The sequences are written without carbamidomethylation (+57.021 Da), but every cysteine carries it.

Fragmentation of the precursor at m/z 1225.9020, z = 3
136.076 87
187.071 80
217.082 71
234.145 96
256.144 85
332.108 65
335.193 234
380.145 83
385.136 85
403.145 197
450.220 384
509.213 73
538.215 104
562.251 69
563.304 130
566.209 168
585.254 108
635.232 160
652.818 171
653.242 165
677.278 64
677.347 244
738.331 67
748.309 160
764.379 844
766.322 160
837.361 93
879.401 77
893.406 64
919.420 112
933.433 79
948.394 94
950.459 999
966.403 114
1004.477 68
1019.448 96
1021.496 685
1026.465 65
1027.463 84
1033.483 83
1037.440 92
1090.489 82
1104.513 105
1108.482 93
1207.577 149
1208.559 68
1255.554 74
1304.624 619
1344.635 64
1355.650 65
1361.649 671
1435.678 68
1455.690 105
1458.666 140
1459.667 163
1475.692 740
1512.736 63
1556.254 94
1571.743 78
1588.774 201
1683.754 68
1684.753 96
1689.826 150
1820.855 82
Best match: ADTDYSIAEAAFNKGETAMTINGPWAWSNIDTSK (prob. 99%)
PTMs: none; Formula: C161H239N41O56S; Bond coverage: 26 of 33; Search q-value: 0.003; Protein: Maltose/maltodextrin-binding periplasmic protein (malE, P0AEX9); Order not shown by the fragments: A1-D2, T3-D4, N13-E16, T17-A18, S33-K34
Peak identities:
ion	m/z
y2 +SK	234.145
y3 +T	335.193
y4 +D	450.220
y5 +I	563.304
y6 +N	677.347
y7 +S	764.379
y8 +W	950.459
y9 +A	1021.496
y10 +W	1207.577
y11 +P	1304.624
y11++	652.818
y12 +G	1361.649
y13 +N	1475.692
y14 +I	1588.774
y15 +T	1689.826
y16 +M	1820.855
y25++	1355.650
y27++ +AE	1455.690
b2 +AD	187.071
b4 +TD	403.145
b5 +Y	566.209
b6 +S	653.242
b7 +I	766.322
b8 +A	837.361
b9 +E	966.403
b10 +A	1037.440
b11 +A	1108.482
b12 +F	1255.554
b16	1683.754
y8-NH3	933.433
y9-NH3	1004.477
y12-NH3	1344.635
y13-NH3	1458.666
y14-NH3	1571.743
b4-H2O	385.136
b6-H2O	635.232
b7-H2O	748.309
b9-H2O	948.394
b18-H2O++	919.420
a5	538.215
a7	738.331
internal DT	217.082
internal DTD	332.108
internal TDY	380.145
Imm-Y	136.076
y13-NH3 iso1	1459.667
b16 iso1	1684.753

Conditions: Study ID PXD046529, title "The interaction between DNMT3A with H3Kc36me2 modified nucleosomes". The sample was obtained from Homo sapiens. Experimental condition: material: recombinant DNMT3A1 (1-427) in complex with H3Kc36me2 nucleosomes; treatment: EDC/sulfo-NHS cross-linking; extract: gel bands above DNMT3A1 1-427, tryptic digest. The proteins were cleaved with trypsin. Data acquired on Orbitrap Fusion Lumos.